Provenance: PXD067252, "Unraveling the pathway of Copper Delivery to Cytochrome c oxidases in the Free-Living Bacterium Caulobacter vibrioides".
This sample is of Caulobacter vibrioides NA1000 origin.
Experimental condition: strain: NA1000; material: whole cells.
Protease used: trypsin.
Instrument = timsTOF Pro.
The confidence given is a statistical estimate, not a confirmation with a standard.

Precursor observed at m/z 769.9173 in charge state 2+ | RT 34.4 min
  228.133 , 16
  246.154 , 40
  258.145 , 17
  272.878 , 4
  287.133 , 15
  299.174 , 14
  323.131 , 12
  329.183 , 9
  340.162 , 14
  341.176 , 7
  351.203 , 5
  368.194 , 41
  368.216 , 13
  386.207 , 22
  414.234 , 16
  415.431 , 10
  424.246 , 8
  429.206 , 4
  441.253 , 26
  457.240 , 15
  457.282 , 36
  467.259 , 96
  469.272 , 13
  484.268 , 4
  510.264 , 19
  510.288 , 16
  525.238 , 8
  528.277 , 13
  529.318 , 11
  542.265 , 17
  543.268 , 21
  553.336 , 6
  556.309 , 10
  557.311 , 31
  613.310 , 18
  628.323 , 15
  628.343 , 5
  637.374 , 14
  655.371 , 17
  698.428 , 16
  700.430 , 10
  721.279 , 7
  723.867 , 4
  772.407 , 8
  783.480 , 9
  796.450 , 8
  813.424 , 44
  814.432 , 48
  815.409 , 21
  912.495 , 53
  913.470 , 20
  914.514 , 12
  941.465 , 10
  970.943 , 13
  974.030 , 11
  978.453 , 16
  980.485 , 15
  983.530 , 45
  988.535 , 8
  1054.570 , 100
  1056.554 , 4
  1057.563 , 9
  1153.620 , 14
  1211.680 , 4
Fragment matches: 1054.570 -> y11; 467.259 -> b6-H2O; 912.495 -> y9; 983.530 -> y10; 813.424 -> y8; 368.194 -> b5-H2O; 246.154 -> y2; 386.207 -> b5; 613.310 -> y6; 258.145 -> b3; 542.265 -> y5; 228.133 -> internal AGV; 287.133 -> internal SAAG; 1153.620 -> y12; 299.174 -> internal AAGV; 556.309 -> b7; 329.183 -> b4; 525.238 -> y5-NH3
Putative IDs:
1. VSAAGVAAVSLAAD(-18.01)QAR [0.85]
2. other [0.15]
PTMs: dehydration on D14; Formula: C65H111N21O22; Calculated monoisotopic mass: 1537.8213 Da; Explained intensity: 49%; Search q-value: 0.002